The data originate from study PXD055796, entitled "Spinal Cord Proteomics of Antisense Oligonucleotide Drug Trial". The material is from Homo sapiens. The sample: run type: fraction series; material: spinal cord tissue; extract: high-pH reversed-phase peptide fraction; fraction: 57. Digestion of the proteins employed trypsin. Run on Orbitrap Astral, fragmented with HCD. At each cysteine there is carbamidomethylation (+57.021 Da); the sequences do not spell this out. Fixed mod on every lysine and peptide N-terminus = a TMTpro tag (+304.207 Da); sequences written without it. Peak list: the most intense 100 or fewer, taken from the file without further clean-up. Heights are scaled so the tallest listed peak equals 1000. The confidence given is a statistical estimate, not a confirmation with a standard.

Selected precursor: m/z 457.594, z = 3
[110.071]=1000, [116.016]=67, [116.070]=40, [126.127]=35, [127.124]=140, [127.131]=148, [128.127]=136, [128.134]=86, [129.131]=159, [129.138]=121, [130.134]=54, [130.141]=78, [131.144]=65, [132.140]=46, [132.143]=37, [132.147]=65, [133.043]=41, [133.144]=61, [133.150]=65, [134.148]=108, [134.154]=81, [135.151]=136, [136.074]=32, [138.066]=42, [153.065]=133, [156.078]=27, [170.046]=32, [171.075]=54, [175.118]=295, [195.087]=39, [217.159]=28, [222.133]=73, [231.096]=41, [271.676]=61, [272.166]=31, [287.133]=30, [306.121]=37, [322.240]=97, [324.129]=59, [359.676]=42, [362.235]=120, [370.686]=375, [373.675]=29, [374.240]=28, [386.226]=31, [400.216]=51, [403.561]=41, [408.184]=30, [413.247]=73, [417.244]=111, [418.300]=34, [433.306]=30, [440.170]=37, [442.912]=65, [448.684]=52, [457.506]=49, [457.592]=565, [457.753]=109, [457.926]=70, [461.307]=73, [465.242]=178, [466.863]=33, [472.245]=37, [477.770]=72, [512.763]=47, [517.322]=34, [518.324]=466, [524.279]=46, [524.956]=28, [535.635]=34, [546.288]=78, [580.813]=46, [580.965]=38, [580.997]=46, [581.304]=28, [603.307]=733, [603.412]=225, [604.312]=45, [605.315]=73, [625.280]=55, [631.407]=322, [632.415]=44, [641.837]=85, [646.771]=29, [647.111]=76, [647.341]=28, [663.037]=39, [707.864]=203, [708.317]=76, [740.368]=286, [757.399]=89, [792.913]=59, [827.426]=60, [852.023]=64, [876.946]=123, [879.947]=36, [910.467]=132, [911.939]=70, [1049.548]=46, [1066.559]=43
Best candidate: GVGLHGELER (prob. 99%)
Chemical formula: C53[13C]7H100N16[15N]2O18
Calculated mass: 1369.7639 Da
Bonds covered: 8 of 9
Taxon: Homo sapiens
Measured neutral mass: 1369.760 Da
Ions assigned:
m/z 110.07: imm H
m/z 126.13: tag reporter
m/z 127.12: tag reporter
m/z 127.13: tag reporter
m/z 128.13: tag reporter
m/z 128.13: tag reporter
m/z 129.13: tag reporter
m/z 129.14: tag reporter
m/z 130.13: tag reporter
m/z 130.14: tag reporter
m/z 131.14: tag reporter
m/z 132.14: tag reporter
m/z 132.14: tag reporter
m/z 132.15: tag reporter
m/z 133.14: tag reporter
m/z 133.15: tag reporter
m/z 134.15: tag reporter
m/z 134.15: tag reporter
m/z 135.15: tag reporter
m/z 175.12: y1
m/z 195.09: int(HG)
m/z 287.13: y2-NH3
m/z 306.12: int(HGE-H2O)
m/z 324.13: int(HGE)
m/z 362.24: b1
m/z 370.69: y6^2
m/z 400.22: y3-NH3
m/z 413.25: b6^2
m/z 417.24: y3
m/z 433.31: a2
m/z 457.59: precursor^3
m/z 457.93: precursor^3 isotope
m/z 461.31: b2
m/z 477.77: b7^2
m/z 518.32: b3
m/z 546.29: y4
m/z 603.31: y5
m/z 603.41: a4
m/z 604.31: y5 isotope
m/z 631.41: b4
m/z 632.42: b4 isotope
m/z 740.37: y6
m/z 910.47: y8